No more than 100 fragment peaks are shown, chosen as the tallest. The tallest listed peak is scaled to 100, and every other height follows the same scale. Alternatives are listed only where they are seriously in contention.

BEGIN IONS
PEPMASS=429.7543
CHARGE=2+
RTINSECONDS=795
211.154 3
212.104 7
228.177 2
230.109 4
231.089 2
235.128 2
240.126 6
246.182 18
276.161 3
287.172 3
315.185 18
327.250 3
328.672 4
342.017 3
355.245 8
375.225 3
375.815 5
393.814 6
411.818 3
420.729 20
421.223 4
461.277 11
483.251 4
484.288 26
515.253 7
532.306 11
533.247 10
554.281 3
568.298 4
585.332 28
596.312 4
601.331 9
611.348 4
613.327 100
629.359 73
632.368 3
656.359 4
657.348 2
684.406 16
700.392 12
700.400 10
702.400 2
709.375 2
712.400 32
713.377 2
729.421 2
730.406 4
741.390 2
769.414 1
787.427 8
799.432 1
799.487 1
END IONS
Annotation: 246.182 = y2, 375.225 = y3, 702.400 = y6, 355.245 = b3, 484.288 = b4, 613.327 = b5, 712.400 = b6, 585.332 = y5-H2O, 596.312 = b5-NH3, 327.250 = a3, 684.406 = a6
Interpretation: RVVEEVK (high, 90%)
Chemical formula: C37H67N11O12
Calculated mass: 857.4971 Da
Precursor error: -3.5 ppm
Explained intensity: 46%
Cleavages seen: 5 of 6
Observed mass: 857.494 Da
Order not shown by the fragments: none

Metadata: The biological source of the sample is Oncorhynchus mykiss. Conditions of this sample: material: posterior intestinal mucosa; treatment: Yersinia ruckeri biotype 1 (CSF007-82) bath exposure; time: 3 days post exposure; extract: FASP tryptic digest. Digestion enzyme: trypsin. MS instrument: TripleTOF 5600.